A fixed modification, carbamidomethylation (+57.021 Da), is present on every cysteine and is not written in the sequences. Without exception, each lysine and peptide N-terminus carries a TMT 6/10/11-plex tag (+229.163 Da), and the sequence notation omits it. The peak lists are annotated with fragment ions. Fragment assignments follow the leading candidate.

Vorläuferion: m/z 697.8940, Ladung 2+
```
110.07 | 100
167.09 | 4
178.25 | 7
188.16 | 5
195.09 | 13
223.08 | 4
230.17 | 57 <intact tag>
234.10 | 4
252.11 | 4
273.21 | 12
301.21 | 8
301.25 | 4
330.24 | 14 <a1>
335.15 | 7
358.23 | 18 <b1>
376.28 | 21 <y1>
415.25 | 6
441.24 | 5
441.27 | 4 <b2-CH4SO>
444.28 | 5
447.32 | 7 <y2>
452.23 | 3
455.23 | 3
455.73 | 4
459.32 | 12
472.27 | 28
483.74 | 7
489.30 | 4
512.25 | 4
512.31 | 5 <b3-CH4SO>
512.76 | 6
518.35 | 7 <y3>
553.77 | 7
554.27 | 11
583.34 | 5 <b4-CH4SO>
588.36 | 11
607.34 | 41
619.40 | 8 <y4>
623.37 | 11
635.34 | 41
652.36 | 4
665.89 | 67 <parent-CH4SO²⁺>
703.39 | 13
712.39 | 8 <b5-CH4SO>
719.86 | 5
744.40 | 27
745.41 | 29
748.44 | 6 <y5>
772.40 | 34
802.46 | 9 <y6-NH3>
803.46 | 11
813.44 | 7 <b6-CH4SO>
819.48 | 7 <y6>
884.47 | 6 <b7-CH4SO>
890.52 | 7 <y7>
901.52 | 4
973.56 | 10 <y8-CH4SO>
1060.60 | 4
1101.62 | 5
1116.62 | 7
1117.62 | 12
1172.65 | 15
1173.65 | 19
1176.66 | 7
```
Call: QM[+15.9949]AAETAAK
Confidence in the match: strong, 90%
Formula: C53[13C]8H105N13[15N]2O19S
Calculated monoisotopic mass: 1393.7641 Da
Explained intensity: 32%
Bond coverage: 8 of 8
From protein: Small ribosomal subunit protein uS11 (rpsK, B8G1Z2)
Position in protein: 64-72
Species: Desulfitobacterium hafniense

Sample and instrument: Sampled organism(s): Desulfitobacterium hafniense DCB-2. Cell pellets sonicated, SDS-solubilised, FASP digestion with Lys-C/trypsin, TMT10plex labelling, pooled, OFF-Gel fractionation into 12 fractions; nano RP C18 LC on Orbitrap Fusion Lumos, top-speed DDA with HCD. Conditions of this sample: strain: DCB-2; material: cells; extract: OFF-Gel peptide fraction; fraction: 07. The digestion used trypsin. Fragmentation: HCD; instrument: Orbitrap Fusion Lumos.